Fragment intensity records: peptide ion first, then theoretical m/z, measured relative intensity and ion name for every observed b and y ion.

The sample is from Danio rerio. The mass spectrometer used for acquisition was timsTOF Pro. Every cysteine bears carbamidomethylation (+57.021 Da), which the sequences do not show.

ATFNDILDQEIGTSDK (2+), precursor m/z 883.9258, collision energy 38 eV
349.17 : 24.5 (y3), 434.20 : 24.5 (b4), 450.22 : 17.3 (y4), 507.24 : 100.0 (y5), 549.23 : 21.8 (b5), 620.33 : 37.3 (y6), 662.31 : 60.9 (b6), 749.37 : 20.9 (y7),
775.40 : 25.5 (b7), 877.43 : 63.6 (y8), 890.43 : 8.2 (b8), 992.45 : 10.0 (y9), 1105.54 : 23.6 (y10), 1147.53 : 50.9 (b10), 1218.62 : 20.9 (y11), 1333.65 : 18.2 (y12)

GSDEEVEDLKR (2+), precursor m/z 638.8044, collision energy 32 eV
303.21 : 34.9 (y2), 389.13 : 25.7 (b4), 416.30 : 46.8 (y3), 518.17 : 40.4 (b5), 531.32 : 17.4 (y4), 617.24 : 44.9 (b6), 660.37 : 100.0 (y5), 759.44 : 76.1 (y6),
861.31 : 11.0 (b8), 888.48 : 47.7 (y7), 1017.52 : 17.4 (y8), 1132.55 : 37.6 (y9)

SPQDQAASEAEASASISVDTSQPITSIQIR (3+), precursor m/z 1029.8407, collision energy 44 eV
288.20 : 15.9 (y2), 313.15 : 29.7 (b3), 416.26 : 33.1 (y3), 428.18 : 21.4 (b4), 464.28 : 51.0 (y8^2), 528.31 : 41.4 (y9^2), 529.35 : 33.8 (y4), 556.24 : 20.0 (b5),
571.83 : 19.3 (y10^2), 616.38 : 31.0 (y5), 622.35 : 60.0 (y11^2), 627.27 : 46.2 (b6), 698.31 : 30.3 (b7), 717.43 : 37.2 (y6), 729.40 : 31.0 (y13^2), 772.92 : 52.4 (y14^2),
785.34 : 20.0 (b8), 830.51 : 33.1 (y7), 872.98 : 28.3 (y16^2), 914.39 : 41.4 (b9), 927.56 : 100.0 (y8), 985.42 : 31.7 (b10), 987.53 : 23.4 (y19^2), 1055.62 : 16.6 (y9),
1114.46 : 15.9 (b11), 1142.65 : 6.2 (y10), 1185.50 : 17.9 (b12), 1243.70 : 7.6 (y11), 1272.53 : 34.5 (b13), 1343.57 : 6.9 (b14), 1358.73 : 6.2 (y12), 1543.69 : 7.6 (b16),
1544.83 : 24.8 (y14)

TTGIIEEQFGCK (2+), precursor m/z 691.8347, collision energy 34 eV
260.12 : 60.4 (b3), 307.14 : 18.8 (y2), 364.16 : 77.1 (y3), 373.21 : 100.0 (b4), 486.29 : 58.3 (b5), 511.23 : 60.4 (y4), 639.29 : 64.6 (y5), 768.33 : 95.8 (y6),
897.38 : 66.7 (y7), 1010.46 : 18.8 (y8), 1123.55 : 18.8 (y9), 1180.57 : 45.8 (y10)

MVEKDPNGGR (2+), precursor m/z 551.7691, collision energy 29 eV
231.12 : 9.4 (b2), 232.14 : 7.5 (y2), 289.16 : 5.8 (y3), 360.16 : 12.1 (b3), 403.20 : 8.3 (y4), 488.25 : 7.1 (b4), 500.26 : 100.0 (y5), 603.28 : 20.5 (b5),
615.28 : 43.0 (y6), 700.33 : 1.7 (b6), 743.38 : 18.4 (y7), 814.38 : 5.8 (b7), 872.42 : 22.1 (y8), 971.49 : 8.3 (y9)

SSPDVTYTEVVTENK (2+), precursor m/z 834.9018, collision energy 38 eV
261.16 : 44.2 (y2), 387.15 : 37.6 (b4), 390.20 : 17.2 (y3), 486.22 : 51.1 (b5), 491.25 : 100.0 (y4), 587.27 : 61.3 (b6), 590.31 : 35.8 (y5), 689.38 : 26.3 (y6),
750.33 : 4.0 (b7), 818.43 : 19.7 (y7), 851.38 : 13.1 (b8), 919.47 : 38.0 (y8), 980.42 : 11.3 (b9), 1079.49 : 3.6 (b10), 1082.54 : 15.3 (y9), 1183.58 : 39.1 (y10),
1282.65 : 12.8 (y11), 1397.68 : 3.3 (y12)

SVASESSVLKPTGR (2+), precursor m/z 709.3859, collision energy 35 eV
232.14 : 10.8 (y2), 258.14 : 9.4 (b3), 333.19 : 19.7 (y3), 345.18 : 20.7 (b4), 430.24 : 100.0 (y4), 474.22 : 8.9 (b5), 558.34 : 75.6 (y5), 561.25 : 15.0 (b6),
648.28 : 9.4 (b7), 671.42 : 52.6 (y6), 747.35 : 5.2 (b8), 770.49 : 17.4 (y7), 857.52 : 16.4 (y8), 860.44 : 5.2 (b9), 944.55 : 9.9 (y9), 988.53 : 23.5 (b10),
1073.59 : 4.2 (y10), 1160.63 : 10.8 (y11), 1231.66 : 9.9 (y12), 1243.65 : 8.5 (b13)

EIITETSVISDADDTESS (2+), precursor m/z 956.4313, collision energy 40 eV
243.13 : 50.0 (b2), 322.12 : 61.4 (y3), 356.22 : 88.6 (b3), 457.27 : 88.6 (b4), 586.31 : 81.8 (b5), 653.23 : 20.5 (y6), 687.36 : 72.7 (b6), 774.39 : 70.5 (b7),
839.29 : 20.5 (y8), 873.46 : 72.7 (b8), 926.32 : 100.0 (y9), 1039.41 : 20.5 (y10), 1138.47 : 84.1 (y11)

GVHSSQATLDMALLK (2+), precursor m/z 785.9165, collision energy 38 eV
260.20 : 18.9 (y2), 294.16 : 100.0 (b3), 373.28 : 19.8 (y3), 381.19 : 20.8 (b4), 444.32 : 23.1 (y4), 468.22 : 20.8 (b5), 575.36 : 19.3 (y5), 596.28 : 36.3 (b6),
667.32 : 28.3 (b7), 690.39 : 13.2 (y6), 768.36 : 9.9 (b8), 803.47 : 13.7 (y7), 881.45 : 8.5 (b9), 904.52 : 12.7 (y8), 975.55 : 20.3 (y9), 996.47 : 11.3 (b10),
1103.61 : 4.7 (y10), 1190.64 : 9.9 (y11), 1277.68 : 20.8 (y12), 1311.64 : 5.2 (b13)